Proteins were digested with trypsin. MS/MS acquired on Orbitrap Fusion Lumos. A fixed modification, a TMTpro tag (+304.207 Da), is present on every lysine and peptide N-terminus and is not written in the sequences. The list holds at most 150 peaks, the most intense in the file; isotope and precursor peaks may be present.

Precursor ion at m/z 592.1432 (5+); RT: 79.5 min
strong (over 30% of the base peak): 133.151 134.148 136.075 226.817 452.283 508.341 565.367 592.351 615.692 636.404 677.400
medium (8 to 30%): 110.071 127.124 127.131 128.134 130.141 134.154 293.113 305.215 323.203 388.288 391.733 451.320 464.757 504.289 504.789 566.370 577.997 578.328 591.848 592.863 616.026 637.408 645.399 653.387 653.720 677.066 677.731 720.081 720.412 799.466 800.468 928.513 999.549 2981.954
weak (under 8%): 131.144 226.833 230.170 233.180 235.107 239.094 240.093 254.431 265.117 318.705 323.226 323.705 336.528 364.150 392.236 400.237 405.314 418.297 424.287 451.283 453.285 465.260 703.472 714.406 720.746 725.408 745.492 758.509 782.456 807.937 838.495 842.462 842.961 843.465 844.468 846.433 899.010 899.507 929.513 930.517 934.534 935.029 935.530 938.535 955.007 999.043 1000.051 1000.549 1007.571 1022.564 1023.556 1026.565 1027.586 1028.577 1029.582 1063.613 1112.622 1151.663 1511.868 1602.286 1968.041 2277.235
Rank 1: FLAYEALLEKYPQHHGK
How sure: very strong
Molecular formula: C121[13C]21H217N27[15N]6O34
Share of listed intensity explained: 74%
Backbone bonds with an ion: 13 of 16
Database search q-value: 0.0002
Measured neutral mass: 2955.680 Da
Peak annotations: 110.071 imm H; 127.124 tag reporter; 127.131 tag reporter; 128.134 tag reporter; 130.141 tag reporter; 131.144 tag reporter; 133.151 tag reporter; 134.148 tag reporter; 134.154 tag reporter; 136.075 imm Y; 235.107 internal AY; 265.117 internal YE-CO; 293.113 internal YE; 305.215 tag ion; 323.203 y3²⁺; 323.705 y3²⁺+i; 336.528 y6³⁺; 364.150 internal AYE; 391.733 y4²⁺; 392.236 y4²⁺+i; 424.287 a1; 451.320 y1; 452.283 b1; 453.285 b1+i; 504.289 y6²⁺; 504.789 y6²⁺+i; 508.341 y2; 565.367 b2; 566.370 b2+i; 577.997 y9³⁺; 578.328 y9³⁺+i; 615.692 y10³⁺; 616.026 y10³⁺+i; 636.404 b3; 637.408 b3+i; 645.399 y3; 653.387 y11³⁺; 653.720 y11³⁺+i; 677.066 y12³⁺; 677.400 y12³⁺+i; 677.731 y12³⁺+2i; 720.081 y13³⁺; 720.412 y13³⁺+i; 720.746 y13³⁺+2i; 782.456 y4; 799.466 b4; 800.468 b4+i; 838.495 internal LEKY; 928.513 b5; 929.513 b5+i; 930.517 b5+2i; 999.549 b6; 1000.549 b6+i; 1007.571 y6; 1112.622 b7